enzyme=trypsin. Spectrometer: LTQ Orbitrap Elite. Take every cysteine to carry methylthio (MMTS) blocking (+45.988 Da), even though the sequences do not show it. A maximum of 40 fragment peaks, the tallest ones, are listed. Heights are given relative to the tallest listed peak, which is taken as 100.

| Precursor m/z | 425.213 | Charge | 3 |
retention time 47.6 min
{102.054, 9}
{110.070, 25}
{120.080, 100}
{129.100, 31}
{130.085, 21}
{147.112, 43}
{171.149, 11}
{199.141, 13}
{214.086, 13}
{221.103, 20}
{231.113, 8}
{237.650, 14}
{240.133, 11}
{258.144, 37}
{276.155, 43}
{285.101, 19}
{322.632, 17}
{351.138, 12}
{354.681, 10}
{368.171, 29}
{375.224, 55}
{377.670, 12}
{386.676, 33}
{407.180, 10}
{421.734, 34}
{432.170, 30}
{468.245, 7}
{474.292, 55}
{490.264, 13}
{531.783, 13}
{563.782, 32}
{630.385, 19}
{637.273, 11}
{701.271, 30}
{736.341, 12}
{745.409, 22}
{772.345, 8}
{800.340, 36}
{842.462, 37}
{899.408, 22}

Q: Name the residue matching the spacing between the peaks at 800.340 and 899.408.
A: Measured gap 99.068 versus residue mass 99.068: a match to valine (V).

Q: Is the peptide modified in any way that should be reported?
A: Yes. To be listed: oxidation on M2 and deamidation on Q10.

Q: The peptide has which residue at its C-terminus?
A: That is lysine (K).

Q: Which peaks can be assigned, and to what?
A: 147.11 -> y1; 276.16 -> y2; 375.22 -> y3; 474.29 -> y4; 237.65 -> y4^2+; 630.39 -> y6; 745.41 -> y7; 842.46 -> y8; 421.73 -> y8^2+; 490.26 -> y9^2+; 563.78 -> y10^2+; 432.17 -> b3; 322.63 -> b5^2+; 701.27 -> b6; 351.14 -> b6^2+; 800.34 -> b7; 899.41 -> b8; 130.09 -> y1-NH3; 258.14 -> y2-H2O; 531.78 -> y10-CH4SO^2+; 231.11 -> b2-CH4SO; 368.17 -> b3-CH4SO; 637.27 -> b6-CH4SO; 736.34 -> b7-CH4SO; 772.35 -> a7; 285.10 -> M(ox)H internal; 468.25 -> PDGVV internal; 110.07 -> Imm-H; 120.08 -> Imm-F

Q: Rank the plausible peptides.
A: FM(ox)HPDGVVVQ(deam)K
Conf.: high